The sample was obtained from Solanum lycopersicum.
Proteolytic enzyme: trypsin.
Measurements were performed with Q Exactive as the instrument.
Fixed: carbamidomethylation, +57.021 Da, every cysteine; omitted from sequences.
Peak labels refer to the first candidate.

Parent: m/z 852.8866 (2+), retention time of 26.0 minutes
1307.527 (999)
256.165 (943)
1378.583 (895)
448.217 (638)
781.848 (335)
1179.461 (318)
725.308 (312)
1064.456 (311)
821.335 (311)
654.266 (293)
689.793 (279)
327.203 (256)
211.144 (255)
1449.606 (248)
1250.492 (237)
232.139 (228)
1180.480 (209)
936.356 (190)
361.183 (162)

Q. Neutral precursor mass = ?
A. The expression (m/z − 1.00728) × 2 evaluates to 1703.759 Da.

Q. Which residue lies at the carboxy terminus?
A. R, that is, arginine.

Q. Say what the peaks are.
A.
232.139,y2
256.165,b3
327.203,b4
361.183,y3
448.217,y4
654.266,y12++
689.793,y13++
725.308,y14++
781.848,y15++
821.335,y7
936.356,y8
1064.456,y9
1179.461,y10
1250.492,y11
1307.527,y12
1378.583,y13
1449.606,y14

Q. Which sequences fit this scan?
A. AALAAGADKDEEDSEGR - 0.99